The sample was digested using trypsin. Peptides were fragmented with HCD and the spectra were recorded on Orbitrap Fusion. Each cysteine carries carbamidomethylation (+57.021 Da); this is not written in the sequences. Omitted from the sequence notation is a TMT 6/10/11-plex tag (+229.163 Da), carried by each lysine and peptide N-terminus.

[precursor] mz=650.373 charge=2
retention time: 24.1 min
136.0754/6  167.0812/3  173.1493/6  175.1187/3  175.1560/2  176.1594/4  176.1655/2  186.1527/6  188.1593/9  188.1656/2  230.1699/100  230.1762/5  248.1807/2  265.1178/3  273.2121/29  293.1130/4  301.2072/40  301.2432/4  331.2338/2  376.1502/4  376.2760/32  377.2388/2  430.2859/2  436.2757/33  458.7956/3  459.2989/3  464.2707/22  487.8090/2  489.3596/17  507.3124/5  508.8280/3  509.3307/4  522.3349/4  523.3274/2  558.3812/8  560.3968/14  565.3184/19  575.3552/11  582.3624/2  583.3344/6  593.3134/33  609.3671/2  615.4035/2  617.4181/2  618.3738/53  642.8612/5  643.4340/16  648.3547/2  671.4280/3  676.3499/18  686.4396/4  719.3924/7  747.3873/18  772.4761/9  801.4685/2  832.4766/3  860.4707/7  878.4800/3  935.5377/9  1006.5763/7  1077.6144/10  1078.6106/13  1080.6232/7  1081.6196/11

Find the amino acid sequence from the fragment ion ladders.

The precursor ion at m/z 650.373 carries charge 2+, so its neutral mass is 1298.731 Da.

Beginning at water plus a proton (19.018), read the y ions from the C-terminus:
y1 376.2760: +357.2582 = K(+229.16)
y2 489.3596: +113.0836 = L/I
y3 560.3968: +71.0372 = A
MH+ - last y ion: 739.34 = a gap, left open

b series (read from the N-terminus; start 1.007, a proton):
b1 301.2072: +300.1999 = A with the terminal +229.16
b2 464.2707: +163.0635 = Y
b3 593.3134: +129.0427 = E

The complement of y 560.3968 lies 147.04 from b 593.3134: M(+15.99)

The matched peptide reads AYEM[Oxidation]ALK and has a calculated mass of 1298.731 Da. Caveat: nothing in these steps tells L from I.

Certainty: confident
Fragment assignments: y1 +K = 376.2760, y2 +L = 489.3596, y3 +A = 560.3968, b1 +A = 301.2072, b2 +Y = 464.2707, b3 +E = 593.3134, y4-CH4SO = 643.4340, y5-CH4SO = 772.4761, y6-CH4SO = 935.5377, b4-CH4SO = 676.3499, b5-CH4SO = 747.3873, b6-CH4SO = 860.4707, a1 = 273.2121, a2 = 436.2757, a3 = 565.3184, precursor-CH4SO++ = 618.3738, imm Y = 136.0754, tag ion = 230.1699